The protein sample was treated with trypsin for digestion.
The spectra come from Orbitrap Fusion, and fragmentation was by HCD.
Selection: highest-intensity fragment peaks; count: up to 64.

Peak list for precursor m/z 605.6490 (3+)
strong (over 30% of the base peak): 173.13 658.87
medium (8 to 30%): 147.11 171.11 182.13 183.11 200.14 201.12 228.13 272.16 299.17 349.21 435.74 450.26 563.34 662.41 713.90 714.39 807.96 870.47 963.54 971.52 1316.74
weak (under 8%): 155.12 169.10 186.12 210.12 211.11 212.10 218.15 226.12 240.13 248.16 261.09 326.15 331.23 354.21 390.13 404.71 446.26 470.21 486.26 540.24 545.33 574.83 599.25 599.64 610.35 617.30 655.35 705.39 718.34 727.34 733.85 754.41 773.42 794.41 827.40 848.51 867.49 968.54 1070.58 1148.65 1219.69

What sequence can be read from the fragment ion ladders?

With a charge of 3+, the precursor at m/z 605.6490 amounts to 1813.925 Da as a neutral molecule.

y series, reading in from the C-terminus, initial value water plus a proton (19.018):
y1 147.11: +128.09 = K
y2 218.15: +71.04 = A
y3 331.23: +113.08 = L/I
y4 446.26: +115.03 = D
y5 545.33: +99.07 = V
y7 773.42: +228.09 = a gap, perhaps M + P, or N + N
y8 870.47: +97.05 = P
y9 971.52: +101.05 = T
y10 1070.58: +99.06 = V
Beyond the last y ion, up to the whole peptide (MH+): 744.35 = a gap, not read here

So far the sequence reads <gap 744.35>VTP<gap 228.09>VDLAK, with masses in place of the unread parts. L is written for L/I.

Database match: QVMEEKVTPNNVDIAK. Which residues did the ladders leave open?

The gap of 744.35 is QVMEEK, calculated 744.348.
The gap of 228.09 is NN, calculated 228.086.
The whole peptide comes to 1813.924 Da, against 1813.925 measured.

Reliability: 0.99
Matched peaks: 147.11 y1; 200.14 a2; 201.12 y2-NH3; 210.12 b2-H2O; 211.11 b2-NH3; 218.15 y2; 228.13 b2; 326.15 internal-PNN; 331.23 y3; 390.13 internal-MEE; 435.74 y8++; 446.26 y4; 470.21 b4-H2O; 486.26 y9++; 540.24 internal-PNNVD; 545.33 y5; 599.25 b5-H2O; 599.64 parent-H2O+++; 727.34 b6-H2O; 733.85 b13-H2O++; 773.42 y7; 794.41 y14++; 827.40 b7-NH3; 870.47 y8; 971.52 y9; 1070.58 y10